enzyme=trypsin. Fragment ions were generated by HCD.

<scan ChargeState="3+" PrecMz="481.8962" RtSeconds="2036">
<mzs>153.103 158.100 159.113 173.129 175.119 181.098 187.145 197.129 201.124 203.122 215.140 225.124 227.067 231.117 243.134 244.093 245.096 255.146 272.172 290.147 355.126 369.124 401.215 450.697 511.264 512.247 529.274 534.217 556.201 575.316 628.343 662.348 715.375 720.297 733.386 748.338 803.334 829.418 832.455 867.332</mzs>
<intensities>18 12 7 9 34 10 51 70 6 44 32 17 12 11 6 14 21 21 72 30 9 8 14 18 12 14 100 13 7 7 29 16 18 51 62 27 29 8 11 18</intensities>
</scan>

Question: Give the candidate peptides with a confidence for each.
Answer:
#1 EIEDQNSVQEPR [0.99]

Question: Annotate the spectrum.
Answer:
* 175.119 = y1
* 215.140 = a2
* 225.124 = b2-18
* 243.134 = b2
* 255.146 = y2-17
* 272.172 = y2
* 401.215 = y3
* 511.264 = y4-18
* 512.247 = y4-17
* 529.274 = y4
* 628.343 = y5
* 715.375 = y6
* 829.418 = y7

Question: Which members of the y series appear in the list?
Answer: y1, y2, y3, y4, y5, y6 and y7.